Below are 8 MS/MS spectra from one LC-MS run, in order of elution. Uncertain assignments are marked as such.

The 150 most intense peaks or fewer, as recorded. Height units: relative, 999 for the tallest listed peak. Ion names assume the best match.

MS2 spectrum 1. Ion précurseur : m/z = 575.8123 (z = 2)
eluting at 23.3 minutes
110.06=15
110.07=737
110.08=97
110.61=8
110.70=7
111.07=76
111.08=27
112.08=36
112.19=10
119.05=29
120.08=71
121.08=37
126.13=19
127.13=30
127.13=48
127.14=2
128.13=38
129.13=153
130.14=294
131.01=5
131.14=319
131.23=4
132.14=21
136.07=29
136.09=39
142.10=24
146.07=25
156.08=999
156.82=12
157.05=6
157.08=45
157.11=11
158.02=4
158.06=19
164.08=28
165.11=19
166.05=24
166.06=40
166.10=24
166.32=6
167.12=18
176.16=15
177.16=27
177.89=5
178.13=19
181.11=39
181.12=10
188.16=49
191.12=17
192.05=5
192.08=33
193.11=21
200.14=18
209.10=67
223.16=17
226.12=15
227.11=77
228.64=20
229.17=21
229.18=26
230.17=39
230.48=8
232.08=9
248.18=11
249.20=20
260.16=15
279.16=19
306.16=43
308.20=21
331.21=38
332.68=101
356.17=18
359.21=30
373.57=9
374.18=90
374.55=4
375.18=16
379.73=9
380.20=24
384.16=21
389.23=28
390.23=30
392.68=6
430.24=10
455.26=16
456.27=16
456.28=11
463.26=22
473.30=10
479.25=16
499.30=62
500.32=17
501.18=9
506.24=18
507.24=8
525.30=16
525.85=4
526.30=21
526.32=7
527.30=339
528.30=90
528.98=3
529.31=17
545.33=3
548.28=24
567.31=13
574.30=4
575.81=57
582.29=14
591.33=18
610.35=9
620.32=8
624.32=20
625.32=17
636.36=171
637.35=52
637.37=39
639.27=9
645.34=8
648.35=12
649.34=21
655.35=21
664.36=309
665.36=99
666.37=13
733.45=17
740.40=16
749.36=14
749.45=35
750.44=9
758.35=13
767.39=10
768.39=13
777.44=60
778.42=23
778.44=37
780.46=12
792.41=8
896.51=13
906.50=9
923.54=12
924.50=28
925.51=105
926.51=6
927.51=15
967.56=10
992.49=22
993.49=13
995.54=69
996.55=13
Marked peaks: 156.08 [y(1)] | 227.11 [y(2)] | 374.18 [y(3)] | 624.32 [y(5)] | 792.41 [y(7)] | 359.21 [b(1)] | 456.27 [b(2)] | 527.30 [b(3)] | 664.36 [b(4)] | 332.68 [b(4)++] | 777.44 [b(5)] | 389.23 [b(5)++] | 924.50 [b(6)] | 995.54 [b(7)] | 209.10 [y(2)-H2O] | 356.17 [y(3)-H2O] | 906.50 [b(6)-H2O] | 499.30 [a(3)] | 636.36 [a(4)] | 749.45 [a(5)] | 896.51 [a(6)] | 575.81 [prec++] | 637.35 [int(PAHIFA)] | 110.07 [H immonium] | 120.08 [F immonium] | 230.17 [tag ion] | 126.13 [reporter] | 127.13 [reporter] | 127.13 [reporter] | 127.14 [reporter] | 128.13 [reporter] | 129.13 [reporter] | 130.14 [reporter] | 131.14 [reporter] | 132.14 [reporter isotope] | 157.08 [y(1) isotope] | 375.18 [y(3) isotope] | 528.30 [b(3) isotope] | 529.31 [b(3) 2nd isotope] | 637.37 [a(4) isotope] | 665.36 [b(4) isotope] | 750.44 [a(5) isotope] | 778.44 [b(5) isotope] | 996.55 [b(7) isotope]
Candidates, best first:
  [+229.1629]-EPAHIFAH (confident)
Molecular formula: C51[13C]4H80N13[15N]O13
Bond coverage: 7 of 7
Measured neutral mass: 1149.610 Da

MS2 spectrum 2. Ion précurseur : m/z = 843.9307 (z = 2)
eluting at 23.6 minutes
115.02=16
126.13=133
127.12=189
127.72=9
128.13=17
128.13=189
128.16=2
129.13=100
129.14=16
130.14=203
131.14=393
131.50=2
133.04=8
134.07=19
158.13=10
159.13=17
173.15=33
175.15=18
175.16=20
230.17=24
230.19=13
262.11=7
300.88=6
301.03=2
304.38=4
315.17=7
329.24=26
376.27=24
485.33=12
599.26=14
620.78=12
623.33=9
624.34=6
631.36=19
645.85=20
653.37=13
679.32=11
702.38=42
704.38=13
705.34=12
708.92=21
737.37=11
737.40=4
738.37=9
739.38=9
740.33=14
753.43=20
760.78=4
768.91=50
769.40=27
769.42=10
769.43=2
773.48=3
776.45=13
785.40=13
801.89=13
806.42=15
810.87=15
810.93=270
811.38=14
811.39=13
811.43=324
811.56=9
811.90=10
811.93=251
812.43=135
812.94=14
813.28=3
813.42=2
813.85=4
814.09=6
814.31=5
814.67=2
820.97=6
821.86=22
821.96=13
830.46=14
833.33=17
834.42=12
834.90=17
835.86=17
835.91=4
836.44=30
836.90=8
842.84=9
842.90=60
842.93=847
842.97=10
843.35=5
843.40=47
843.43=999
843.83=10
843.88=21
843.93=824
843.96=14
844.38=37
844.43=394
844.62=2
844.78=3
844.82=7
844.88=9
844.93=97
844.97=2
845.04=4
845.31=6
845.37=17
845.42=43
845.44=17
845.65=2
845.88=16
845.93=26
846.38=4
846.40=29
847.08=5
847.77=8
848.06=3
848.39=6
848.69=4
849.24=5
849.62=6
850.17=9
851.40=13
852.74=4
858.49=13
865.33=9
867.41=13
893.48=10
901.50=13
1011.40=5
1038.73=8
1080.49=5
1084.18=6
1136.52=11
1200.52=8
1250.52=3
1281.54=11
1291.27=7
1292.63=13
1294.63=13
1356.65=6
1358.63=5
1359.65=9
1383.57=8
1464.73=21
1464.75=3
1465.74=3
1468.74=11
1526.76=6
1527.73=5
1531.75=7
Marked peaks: 376.27 [y(1)] | 623.33 [y(3)] | 737.37 [y(4)] | 836.44 [y(5)] | 1200.52 [y(8)] | 1356.65 [y(10)] | 329.24 [b(1)] | 485.33 [b(3)] | 702.38 [b(5)] | 1292.63 [y(10)-CH4SO] | 810.93 [prec-CH4SO++] | 834.42 [prec-NH3++] | 842.93 [prec++] | 133.04 [C(cam) immonium] | 230.17 [tag ion] | 126.13 [reporter] | 127.12 [reporter] | 128.13 [reporter] | 128.13 [reporter] | 129.13 [reporter] | 129.14 [reporter] | 130.14 [reporter] | 131.14 [reporter] | 738.37 [y(4) isotope] | 739.38 [y(4) 2nd isotope] | 811.43 [prec-CH4SO++ isotope] | 811.93 [prec-CH4SO++ 2nd isotope] | 812.43 [prec-CH4SO++ 3rd isotope]
Candidates, best first:
  [+229.1629]-VGVGC[+57.0215]M[+15.9949]VNSC[+57.0215]K[+229.1629] selected as M+2 (possible)
Measured neutral mass: 1685.847 Da (M+2 peak)

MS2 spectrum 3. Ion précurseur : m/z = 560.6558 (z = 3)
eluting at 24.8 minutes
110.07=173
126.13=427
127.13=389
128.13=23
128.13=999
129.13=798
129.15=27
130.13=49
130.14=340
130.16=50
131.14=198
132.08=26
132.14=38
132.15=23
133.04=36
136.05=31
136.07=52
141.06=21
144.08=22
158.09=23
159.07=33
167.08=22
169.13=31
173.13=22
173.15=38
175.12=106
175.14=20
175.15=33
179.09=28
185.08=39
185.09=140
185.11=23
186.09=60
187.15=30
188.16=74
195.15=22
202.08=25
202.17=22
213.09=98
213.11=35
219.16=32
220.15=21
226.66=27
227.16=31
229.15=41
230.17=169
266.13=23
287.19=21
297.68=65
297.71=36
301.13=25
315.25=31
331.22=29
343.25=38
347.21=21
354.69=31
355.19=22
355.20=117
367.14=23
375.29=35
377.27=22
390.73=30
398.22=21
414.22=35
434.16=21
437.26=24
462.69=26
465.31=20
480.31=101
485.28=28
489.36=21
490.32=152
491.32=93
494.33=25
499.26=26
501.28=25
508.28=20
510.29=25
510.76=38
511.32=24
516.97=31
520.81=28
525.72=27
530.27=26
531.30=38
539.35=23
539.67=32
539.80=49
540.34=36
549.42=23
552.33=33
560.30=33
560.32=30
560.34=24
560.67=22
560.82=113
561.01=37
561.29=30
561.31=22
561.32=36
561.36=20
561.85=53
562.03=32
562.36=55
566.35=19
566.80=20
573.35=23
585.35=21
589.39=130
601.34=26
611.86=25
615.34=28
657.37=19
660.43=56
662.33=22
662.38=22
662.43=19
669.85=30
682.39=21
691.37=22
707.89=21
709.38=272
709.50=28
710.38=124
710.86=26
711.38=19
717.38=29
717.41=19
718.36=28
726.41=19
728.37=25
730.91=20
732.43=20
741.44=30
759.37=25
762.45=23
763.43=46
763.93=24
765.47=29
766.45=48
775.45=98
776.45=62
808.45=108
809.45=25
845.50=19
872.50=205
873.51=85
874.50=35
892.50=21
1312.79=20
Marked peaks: 490.32 [y(2)] | 589.39 [y(3)] | 660.43 [y(4)] | 775.45 [y(5)] | 872.50 [y(6)] | 343.25 [b(1)] | 480.31 [b(2)] | 297.68 [b(3)++] | 709.38 [b(4)] | 355.20 [b(4)++] | 808.45 [b(5)] | 510.76 [b(7)++] | 691.37 [b(4)-H2O] | 566.35 [a(3)] | 110.07 [H immonium] | 126.13 [reporter] | 127.13 [reporter] | 128.13 [reporter] | 128.13 [reporter] | 129.13 [reporter] | 130.13 [reporter] | 130.14 [reporter] | 131.14 [reporter] | 132.14 [reporter isotope] | 491.32 [y(2) isotope] | 776.45 [y(5) isotope] | 809.45 [b(5) isotope] | 873.51 [y(6) isotope]
Candidates, best first:
  [+229.1629]-LHNDVPDAVNK[+229.1629] (confident)
Molecular formula: C68[13C]8H124N18[15N]2O22
Bond coverage: 9 of 10
Measured neutral mass: 1678.946 Da

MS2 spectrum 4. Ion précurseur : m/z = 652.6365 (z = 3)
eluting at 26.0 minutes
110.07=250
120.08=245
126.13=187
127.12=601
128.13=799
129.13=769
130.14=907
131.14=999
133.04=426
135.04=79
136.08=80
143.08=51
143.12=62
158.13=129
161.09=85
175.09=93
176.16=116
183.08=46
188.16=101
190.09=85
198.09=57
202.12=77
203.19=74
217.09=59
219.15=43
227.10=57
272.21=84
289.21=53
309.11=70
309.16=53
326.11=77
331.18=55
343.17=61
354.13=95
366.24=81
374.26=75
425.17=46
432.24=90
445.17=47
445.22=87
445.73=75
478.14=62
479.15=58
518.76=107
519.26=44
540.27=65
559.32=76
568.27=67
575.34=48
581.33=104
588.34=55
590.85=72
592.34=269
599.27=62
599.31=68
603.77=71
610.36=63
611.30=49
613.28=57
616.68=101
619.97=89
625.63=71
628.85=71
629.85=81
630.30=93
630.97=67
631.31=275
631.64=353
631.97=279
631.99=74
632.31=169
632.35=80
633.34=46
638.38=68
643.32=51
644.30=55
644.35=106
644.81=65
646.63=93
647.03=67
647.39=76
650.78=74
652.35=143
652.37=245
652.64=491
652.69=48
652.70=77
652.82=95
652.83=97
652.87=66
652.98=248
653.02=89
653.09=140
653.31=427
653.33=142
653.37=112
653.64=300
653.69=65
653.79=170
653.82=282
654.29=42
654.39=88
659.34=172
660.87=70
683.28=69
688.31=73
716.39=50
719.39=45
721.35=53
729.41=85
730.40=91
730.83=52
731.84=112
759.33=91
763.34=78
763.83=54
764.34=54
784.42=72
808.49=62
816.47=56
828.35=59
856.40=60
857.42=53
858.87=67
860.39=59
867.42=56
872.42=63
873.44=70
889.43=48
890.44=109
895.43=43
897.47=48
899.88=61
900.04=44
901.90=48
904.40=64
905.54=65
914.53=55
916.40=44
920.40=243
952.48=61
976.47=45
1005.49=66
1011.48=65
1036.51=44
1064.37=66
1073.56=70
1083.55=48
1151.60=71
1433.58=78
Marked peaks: 592.34 [y(3)] | 729.41 [y(4)] | 889.43 [y(5)] | 445.22 [y(5)++] | 1036.51 [y(6)] | 518.76 [y(6)++] | 828.35 [y(11)++] | 432.24 [b(2)] | 920.40 [b(6)] | 1433.58 [b(10)-H2O] | 631.31 [prec-CH4SO+++] | 646.63 [prec-H2O+++] | 652.64 [prec+++] | 110.07 [H immonium] | 120.08 [F immonium] | 133.04 [C(cam) immonium] | 126.13 [reporter] | 127.12 [reporter] | 128.13 [reporter] | 129.13 [reporter] | 130.14 [reporter] | 131.14 [reporter] | 445.73 [y(5)++ isotope] | 519.26 [y(6)++ isotope] | 631.64 [prec-CH4SO+++ isotope] | 631.97 [prec-CH4SO+++ 2nd isotope] | 632.31 [prec-CH4SO+++ 3rd isotope]
Candidates, best first:
  [+229.1629]-AMPEM[+15.9949]DFC[+57.0215]HSEK[+229.1629] (possible)
Measured neutral mass: 1954.888 Da

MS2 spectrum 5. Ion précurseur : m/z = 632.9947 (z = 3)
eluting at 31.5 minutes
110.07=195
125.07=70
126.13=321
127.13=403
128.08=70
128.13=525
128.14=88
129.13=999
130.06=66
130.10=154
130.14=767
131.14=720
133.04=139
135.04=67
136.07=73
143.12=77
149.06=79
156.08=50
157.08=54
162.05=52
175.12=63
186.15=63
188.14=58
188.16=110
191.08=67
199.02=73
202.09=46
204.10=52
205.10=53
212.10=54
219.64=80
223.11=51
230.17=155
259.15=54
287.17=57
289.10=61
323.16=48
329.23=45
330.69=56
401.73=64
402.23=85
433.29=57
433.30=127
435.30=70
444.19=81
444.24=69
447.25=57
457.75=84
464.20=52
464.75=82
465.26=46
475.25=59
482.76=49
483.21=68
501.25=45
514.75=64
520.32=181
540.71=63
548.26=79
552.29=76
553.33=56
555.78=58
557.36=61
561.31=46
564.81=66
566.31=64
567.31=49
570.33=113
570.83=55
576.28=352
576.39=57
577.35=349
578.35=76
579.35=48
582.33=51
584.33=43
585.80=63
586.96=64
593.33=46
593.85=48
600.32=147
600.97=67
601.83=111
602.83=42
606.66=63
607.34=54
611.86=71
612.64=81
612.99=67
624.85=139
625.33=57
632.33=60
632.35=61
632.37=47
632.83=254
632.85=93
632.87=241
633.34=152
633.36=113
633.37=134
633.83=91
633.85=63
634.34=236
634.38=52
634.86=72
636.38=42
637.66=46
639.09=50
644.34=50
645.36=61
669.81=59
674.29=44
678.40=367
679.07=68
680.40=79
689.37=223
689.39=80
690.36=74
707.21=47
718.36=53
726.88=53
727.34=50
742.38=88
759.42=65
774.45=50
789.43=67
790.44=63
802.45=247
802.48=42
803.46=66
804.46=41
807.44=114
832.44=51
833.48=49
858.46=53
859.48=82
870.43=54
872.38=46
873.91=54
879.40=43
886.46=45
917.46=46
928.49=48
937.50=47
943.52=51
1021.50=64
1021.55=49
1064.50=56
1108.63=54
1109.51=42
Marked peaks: 433.30 [y(2)] | 520.32 [y(3)] | 577.35 [y(4)] | 678.40 [y(5)] | 807.44 [y(6)] | 548.26 [y(9)++] | 576.28 [b(4)] | 689.37 [b(5)] | 802.45 [b(6)] | 859.48 [b(7)] | 330.69 [y(5)-H2O++] | 789.43 [y(6)-H2O] | 1021.50 [y(8)-NH3] | 774.45 [a(6)] | 289.10 [int(GC[+57.0215]A)] | 133.04 [C(cam) immonium] | 230.17 [tag ion] | 126.13 [reporter] | 127.13 [reporter] | 128.13 [reporter] | 128.14 [reporter] | 129.13 [reporter] | 130.14 [reporter] | 131.14 [reporter] | 578.35 [y(4) isotope] | 579.35 [y(4) 2nd isotope] | 803.46 [b(6) isotope] | 804.46 [b(6) 2nd isotope]
Candidates, best first:
  [+229.1629]-SGSDILGC[+57.0215]AETGSGK[+229.1629] (confident)
Molecular formula: C72[13C]8H135N19[15N]2O29S
Bond coverage: 9 of 14
Measured neutral mass: 1895.962 Da

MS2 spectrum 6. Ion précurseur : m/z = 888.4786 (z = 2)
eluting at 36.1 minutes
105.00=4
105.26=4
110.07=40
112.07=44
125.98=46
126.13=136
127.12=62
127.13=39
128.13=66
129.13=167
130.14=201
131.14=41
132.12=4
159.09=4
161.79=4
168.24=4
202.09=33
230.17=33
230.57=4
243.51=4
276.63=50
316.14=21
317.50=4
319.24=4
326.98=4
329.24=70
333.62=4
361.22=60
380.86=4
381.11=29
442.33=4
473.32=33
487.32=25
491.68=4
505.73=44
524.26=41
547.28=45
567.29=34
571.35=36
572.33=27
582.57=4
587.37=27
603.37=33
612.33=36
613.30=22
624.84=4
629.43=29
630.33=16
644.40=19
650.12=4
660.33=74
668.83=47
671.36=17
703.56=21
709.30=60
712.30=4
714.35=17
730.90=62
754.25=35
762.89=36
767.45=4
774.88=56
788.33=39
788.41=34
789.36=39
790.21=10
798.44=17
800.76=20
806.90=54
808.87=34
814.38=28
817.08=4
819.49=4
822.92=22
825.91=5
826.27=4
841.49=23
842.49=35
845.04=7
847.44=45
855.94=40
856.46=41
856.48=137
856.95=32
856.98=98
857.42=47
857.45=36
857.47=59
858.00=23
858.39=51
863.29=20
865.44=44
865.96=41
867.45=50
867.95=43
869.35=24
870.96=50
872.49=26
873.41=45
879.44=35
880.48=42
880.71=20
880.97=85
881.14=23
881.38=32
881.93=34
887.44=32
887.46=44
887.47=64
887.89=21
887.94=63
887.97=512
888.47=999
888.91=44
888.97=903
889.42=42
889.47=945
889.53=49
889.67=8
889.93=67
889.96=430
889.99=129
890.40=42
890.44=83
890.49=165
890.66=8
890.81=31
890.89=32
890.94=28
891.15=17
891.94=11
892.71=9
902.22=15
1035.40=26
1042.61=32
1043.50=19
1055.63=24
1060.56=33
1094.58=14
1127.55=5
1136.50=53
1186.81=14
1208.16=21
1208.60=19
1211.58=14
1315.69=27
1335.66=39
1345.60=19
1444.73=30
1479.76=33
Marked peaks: no ion series assigned
Candidates, best first: not identified
Measured neutral mass: 1774.943 Da

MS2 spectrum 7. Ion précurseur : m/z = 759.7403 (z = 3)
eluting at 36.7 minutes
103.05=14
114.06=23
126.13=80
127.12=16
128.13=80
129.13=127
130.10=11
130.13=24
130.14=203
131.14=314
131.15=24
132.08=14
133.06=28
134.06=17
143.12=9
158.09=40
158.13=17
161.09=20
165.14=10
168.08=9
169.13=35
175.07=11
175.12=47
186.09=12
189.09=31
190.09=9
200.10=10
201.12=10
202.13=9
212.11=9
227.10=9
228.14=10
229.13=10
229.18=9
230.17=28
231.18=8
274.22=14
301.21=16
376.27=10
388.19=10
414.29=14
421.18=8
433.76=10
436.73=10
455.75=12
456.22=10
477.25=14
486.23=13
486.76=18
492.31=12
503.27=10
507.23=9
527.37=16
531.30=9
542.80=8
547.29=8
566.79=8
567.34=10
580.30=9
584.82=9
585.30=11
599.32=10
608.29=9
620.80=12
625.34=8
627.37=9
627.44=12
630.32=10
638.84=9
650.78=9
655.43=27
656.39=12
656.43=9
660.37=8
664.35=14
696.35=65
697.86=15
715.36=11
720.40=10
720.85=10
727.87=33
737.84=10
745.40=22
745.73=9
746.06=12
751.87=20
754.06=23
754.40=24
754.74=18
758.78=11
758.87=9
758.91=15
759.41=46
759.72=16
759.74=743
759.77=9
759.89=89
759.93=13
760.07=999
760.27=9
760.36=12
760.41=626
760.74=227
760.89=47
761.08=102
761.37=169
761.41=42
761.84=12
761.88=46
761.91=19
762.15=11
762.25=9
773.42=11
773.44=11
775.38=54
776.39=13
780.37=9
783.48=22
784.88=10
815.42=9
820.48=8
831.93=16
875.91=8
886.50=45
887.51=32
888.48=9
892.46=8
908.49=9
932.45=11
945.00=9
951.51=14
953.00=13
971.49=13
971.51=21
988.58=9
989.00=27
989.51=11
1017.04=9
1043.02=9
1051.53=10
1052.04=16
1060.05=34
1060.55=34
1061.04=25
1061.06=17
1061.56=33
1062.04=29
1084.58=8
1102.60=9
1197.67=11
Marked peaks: 175.12 [y(1)] | 773.42 [y(8)] | 886.50 [y(9)] | 875.91 [y(17)++] | 932.45 [y(18)++] | 989.00 [y(19)++] | 301.21 [b(1)] | 414.29 [b(2)] | 527.37 [b(3)] | 655.43 [b(4)] | 783.48 [b(5)] | 158.09 [y(1)-NH3] | 229.13 [y(2)-NH3] | 754.06 [prec-NH3+++] | 759.74 [prec+++] | 230.17 [tag ion] | 126.13 [reporter] | 127.12 [reporter] | 128.13 [reporter] | 129.13 [reporter] | 130.13 [reporter] | 130.14 [reporter] | 131.14 [reporter] | 131.15 [reporter] | 656.43 [b(4) isotope] | 754.40 [prec-NH3+++ isotope] | 887.51 [y(9) isotope] | 989.51 [y(19)++ isotope]
Candidates, best first:
  [+229.1629]-ALLQQQQAGSDLGTLQGAAR, carrying a sodium ion in place of a proton (+21.982 Da) at an undetermined site (possible)
Measured neutral mass: 2276.199 Da

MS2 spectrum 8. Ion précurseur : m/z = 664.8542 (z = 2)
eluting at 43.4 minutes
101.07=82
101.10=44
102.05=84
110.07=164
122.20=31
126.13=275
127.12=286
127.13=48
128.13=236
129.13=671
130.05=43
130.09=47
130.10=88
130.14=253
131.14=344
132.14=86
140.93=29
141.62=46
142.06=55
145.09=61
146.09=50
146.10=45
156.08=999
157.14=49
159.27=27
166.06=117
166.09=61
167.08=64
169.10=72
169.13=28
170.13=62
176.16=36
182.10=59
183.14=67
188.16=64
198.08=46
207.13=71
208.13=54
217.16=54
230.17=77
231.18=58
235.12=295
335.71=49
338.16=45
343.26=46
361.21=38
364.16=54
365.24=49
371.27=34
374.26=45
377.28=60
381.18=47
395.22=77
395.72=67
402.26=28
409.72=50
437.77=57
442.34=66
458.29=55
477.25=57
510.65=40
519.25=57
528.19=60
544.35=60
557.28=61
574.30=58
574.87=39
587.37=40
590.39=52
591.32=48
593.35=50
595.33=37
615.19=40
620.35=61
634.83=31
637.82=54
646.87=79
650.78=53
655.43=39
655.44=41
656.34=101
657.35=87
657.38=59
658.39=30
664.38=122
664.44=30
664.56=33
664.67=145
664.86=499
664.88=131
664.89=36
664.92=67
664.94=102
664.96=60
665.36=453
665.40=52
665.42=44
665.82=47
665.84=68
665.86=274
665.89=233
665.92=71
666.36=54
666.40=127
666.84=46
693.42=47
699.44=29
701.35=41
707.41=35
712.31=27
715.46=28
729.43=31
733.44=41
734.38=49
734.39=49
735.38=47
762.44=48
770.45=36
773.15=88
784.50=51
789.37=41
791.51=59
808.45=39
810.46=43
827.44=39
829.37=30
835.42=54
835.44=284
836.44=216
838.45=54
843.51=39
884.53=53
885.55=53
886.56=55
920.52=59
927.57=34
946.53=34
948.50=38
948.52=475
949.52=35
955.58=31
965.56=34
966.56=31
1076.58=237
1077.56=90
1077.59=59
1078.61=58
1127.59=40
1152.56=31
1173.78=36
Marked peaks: 156.08 [y(1)] | 381.18 [y(3)] | 595.33 [y(5)] | 343.26 [b(1)] | 458.29 [b(2)] | 734.39 [b(4)] | 835.44 [b(5)] | 948.52 [b(6)] | 1076.58 [b(7)] | 235.12 [y(2)-H2O] | 364.16 [y(3)-NH3] | 477.25 [y(4)-NH3] | 920.52 [a(6)] | 656.34 [prec-NH3++] | 664.86 [prec++] | 101.07 [Q immonium] | 110.07 [H immonium] | 126.13 [reporter] | 127.12 [reporter] | 127.13 [reporter] | 128.13 [reporter] | 129.13 [reporter] | 130.14 [reporter] | 131.14 [reporter] | 132.14 [reporter isotope] | 836.44 [b(5) isotope] | 949.52 [b(6) isotope] | 1077.59 [b(7) isotope]
Candidates, best first:
  [+229.1629]-LDFETLQPH (confident)
Molecular formula: C58[13C]4H94N13[15N]O18
Bond coverage: 7 of 8
Measured neutral mass: 1327.694 Da

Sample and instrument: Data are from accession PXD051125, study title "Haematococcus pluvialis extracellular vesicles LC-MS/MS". Experimental condition: organism: Haematococcus pluvialis; material: extracellular vesicles from culture medium; treatment: high light (350 µmol/m2/s) and sodium acetate (45 mM) stress; extract: exosome protein extraction kit, tryptic peptides; method: TMT labelling, HPLC fractionation, LC-MS/MS. Cleavage enzyme: trypsin.